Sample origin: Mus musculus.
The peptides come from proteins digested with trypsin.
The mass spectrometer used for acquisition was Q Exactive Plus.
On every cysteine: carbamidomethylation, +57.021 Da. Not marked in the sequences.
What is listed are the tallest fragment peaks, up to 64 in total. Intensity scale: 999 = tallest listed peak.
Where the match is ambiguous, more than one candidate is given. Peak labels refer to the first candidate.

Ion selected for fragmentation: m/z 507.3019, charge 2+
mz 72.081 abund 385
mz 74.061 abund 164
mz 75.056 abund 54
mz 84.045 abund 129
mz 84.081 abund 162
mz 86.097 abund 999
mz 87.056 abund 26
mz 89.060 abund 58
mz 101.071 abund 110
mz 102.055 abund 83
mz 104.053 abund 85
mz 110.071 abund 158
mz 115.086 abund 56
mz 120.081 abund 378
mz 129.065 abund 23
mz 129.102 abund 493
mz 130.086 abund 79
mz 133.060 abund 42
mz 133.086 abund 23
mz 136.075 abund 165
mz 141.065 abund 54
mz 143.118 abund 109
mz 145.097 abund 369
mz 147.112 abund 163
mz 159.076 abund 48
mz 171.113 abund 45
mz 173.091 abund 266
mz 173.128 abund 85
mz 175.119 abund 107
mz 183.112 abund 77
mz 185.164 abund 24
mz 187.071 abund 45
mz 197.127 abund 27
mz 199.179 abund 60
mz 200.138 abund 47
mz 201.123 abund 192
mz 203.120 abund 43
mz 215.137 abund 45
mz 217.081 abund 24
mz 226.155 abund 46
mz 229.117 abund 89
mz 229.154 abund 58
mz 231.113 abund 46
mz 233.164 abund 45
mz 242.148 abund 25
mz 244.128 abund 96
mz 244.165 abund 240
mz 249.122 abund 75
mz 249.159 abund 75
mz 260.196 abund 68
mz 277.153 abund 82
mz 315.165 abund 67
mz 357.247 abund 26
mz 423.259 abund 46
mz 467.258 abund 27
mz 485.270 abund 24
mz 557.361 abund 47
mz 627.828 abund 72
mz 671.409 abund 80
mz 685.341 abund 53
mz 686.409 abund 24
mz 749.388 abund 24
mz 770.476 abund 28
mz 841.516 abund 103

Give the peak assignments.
{"147.112": "y1", "244.165": "y2", "357.247": "y3", "557.361": "y5", "671.409": "y6", "770.476": "y7", "841.516": "y8", "173.091": "b2", "244.128": "b3", "129.102": "y1-H2O", "130.086": "y1-NH3", "226.155": "y2-H2O", "74.061": "a1", "145.097": "a2", "143.118": "int. AV-CO", "171.113": "int. AV", "173.128": "int. SL-CO", "183.112": "int. SL-H2O", "201.123": "int. SL", "242.148": "int. AAV", "315.165": "int. NSL", "72.081": "imm(V)", "84.081": "imm(K-NH3)", "86.097": "imm(L/I)", "87.056": "imm(N)"}

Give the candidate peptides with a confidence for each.
TAAVNSLLPK, probability 99%

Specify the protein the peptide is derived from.
E3 ubiquitin-protein ligase RNF169 (Rnf169, E9Q7F2), residues 557 to 566.

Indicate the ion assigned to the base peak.
The annotation at m/z 86.097 is imm(L/I), which stands for the immonium ion of leucine or isoleucine.

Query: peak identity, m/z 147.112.
The ion y1 accounts for m/z 147.112: the last residue (K), charge 1+.